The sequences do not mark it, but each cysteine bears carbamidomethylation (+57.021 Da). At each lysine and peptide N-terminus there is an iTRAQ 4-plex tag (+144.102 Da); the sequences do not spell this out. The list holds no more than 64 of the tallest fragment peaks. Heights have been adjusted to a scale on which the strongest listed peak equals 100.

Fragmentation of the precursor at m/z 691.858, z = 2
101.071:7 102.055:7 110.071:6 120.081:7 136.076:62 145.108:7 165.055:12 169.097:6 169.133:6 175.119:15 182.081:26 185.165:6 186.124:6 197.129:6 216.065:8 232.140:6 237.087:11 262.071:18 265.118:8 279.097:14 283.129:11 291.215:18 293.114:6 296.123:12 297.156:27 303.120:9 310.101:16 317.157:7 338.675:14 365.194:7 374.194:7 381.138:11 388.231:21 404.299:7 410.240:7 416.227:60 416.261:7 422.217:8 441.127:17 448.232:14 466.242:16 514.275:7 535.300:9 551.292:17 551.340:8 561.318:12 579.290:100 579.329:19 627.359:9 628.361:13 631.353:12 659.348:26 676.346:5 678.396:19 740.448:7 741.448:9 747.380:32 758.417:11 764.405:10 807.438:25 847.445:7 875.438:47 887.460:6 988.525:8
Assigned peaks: 182.081 (y1 +Y) | 296.123 (y2 +N) | 317.157 (b2 +DG) | 416.227 (b3 +V) | 579.290 (b4 +Y) | 676.346 (b5 +P) | 747.380 (b6 +A) | 875.438 (b7 +Q) | 988.525 (b8 +L) | 279.097 (y2-NH3) | 232.140 (a1) | 388.231 (a3) | 551.292 (a4) | 847.445 (a7) | 169.097 (PA internal) | 297.156 (PAQ internal) | 410.240 (PAQL internal) | 101.071 (immonium Q) | 136.076 (immonium Y) | 145.108 (intact tag)
Top candidate: DGVYPAQLVNY 0.99
Calculated mass: 1381.7000 Da; Share of listed intensity explained: 50%; Bond coverage: 9 of 10; Taxon: Mus musculus; Observed mass: 1381.701 Da

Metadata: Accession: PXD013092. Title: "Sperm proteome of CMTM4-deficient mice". The analysed material came from Mus musculus. Experimental condition: material: sperm; itraq mix: Cmtm4 knockout and wild type. The peptides come from proteins digested with trypsin. The instrument in this experiment was Q Exactive.